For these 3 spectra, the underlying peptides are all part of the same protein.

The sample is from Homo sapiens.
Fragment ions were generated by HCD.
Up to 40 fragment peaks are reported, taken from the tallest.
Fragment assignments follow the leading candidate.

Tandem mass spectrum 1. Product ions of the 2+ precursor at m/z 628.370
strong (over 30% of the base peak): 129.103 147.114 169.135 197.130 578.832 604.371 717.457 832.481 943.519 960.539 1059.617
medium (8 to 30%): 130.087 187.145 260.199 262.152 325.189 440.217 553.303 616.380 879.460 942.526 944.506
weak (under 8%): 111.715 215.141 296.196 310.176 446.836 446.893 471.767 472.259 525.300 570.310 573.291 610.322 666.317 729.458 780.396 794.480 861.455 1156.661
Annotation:
| m/z | ion |
|---|---|
| 147.114 | y1 |
| 260.199 | y2 |
| 604.371 | y6 |
| 717.457 | y7 |
| 832.481 | y8 |
| 960.539 | y9 |
| 1059.617 | y10 |
| 1156.661 | y11 |
| 578.832 | y11(2+) |
| 197.130 | b2 |
| 296.196 | b3 |
| 129.103 | y1-H2O |
| 130.087 | y1-NH3 |
| 942.526 | y9-H2O |
| 943.519 | y9-NH3 |
| 471.767 | y9-H2O(2+) |
| 472.259 | y9-NH3(2+) |
| 879.460 | b9-H2O |
| 169.135 | a2 |
| 325.189 | int. PVQ |
| 440.217 | int. PVQD |
| 553.303 | int. PVQDL |
| 610.322 | int. PVQDLG |
Assignment: VPVQDLGSTVIK
Confidence: 99%

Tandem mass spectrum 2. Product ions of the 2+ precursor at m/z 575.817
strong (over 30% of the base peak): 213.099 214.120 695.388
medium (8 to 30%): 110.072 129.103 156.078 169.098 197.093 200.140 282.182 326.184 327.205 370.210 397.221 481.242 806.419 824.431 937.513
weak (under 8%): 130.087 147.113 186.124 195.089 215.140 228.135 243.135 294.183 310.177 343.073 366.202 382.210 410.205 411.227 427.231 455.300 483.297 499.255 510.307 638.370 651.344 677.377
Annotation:
| m/z | ion |
|---|---|
| 156.078 | y1 |
| 213.099 | y2 |
| 326.184 | y3 |
| 397.221 | y4 |
| 510.307 | y5 |
| 638.370 | y7 |
| 695.388 | y8 |
| 824.431 | y9 |
| 937.513 | y10 |
| 214.120 | b2 |
| 327.205 | b3 |
| 195.089 | y2-H2O |
| 806.419 | y9-H2O |
| 197.093 | b2-NH3 |
| 310.177 | b3-NH3 |
| 186.124 | a2 |
| 200.140 | int. NI-CO |
| 215.140 | int. IE-CO |
| 228.135 | int. NI |
| 243.135 | int. IE |
| 110.072 | Imm-H |
Assignment: VNIEGGAIALGH
Confidence: 99%

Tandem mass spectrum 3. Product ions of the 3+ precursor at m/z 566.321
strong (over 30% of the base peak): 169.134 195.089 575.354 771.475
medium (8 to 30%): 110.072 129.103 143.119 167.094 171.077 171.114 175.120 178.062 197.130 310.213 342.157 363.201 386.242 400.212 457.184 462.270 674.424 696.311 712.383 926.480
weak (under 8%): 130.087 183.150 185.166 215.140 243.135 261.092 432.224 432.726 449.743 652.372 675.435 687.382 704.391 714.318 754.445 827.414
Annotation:
| m/z | ion |
|---|---|
| 175.120 | y1 |
| 363.201 | y3 |
| 462.270 | y4 |
| 575.354 | y5 |
| 674.424 | y6 |
| 771.475 | y7 |
| 386.242 | y7(2+) |
| 195.089 | b2 |
| 342.157 | b3 |
| 457.184 | b4 |
| 714.318 | b6 |
| 827.414 | b7 |
| 926.480 | b8 |
| 754.445 | y7-NH3 |
| 696.311 | b6-H2O |
| 167.094 | a2 |
| 169.134 | int. VP-CO |
| 197.130 | int. VP |
| 215.140 | int. EI-CO |
| 243.135 | int. EI |
| 310.213 | int. IVP |
| 110.072 | Imm-H |
Assignment: GHFDKEIVPVLVSTR
Confidence: 99%

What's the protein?
Acetyl-CoA acetyltransferase, cytosolic (ACAT2, Q9BWD1).

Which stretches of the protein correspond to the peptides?
VPVQDLGSTVIK (28-39), GHFDKEIVPVLVSTR (196-210), VNIEGGAIALGH (342-353).

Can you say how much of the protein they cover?
39/397 residues (10%).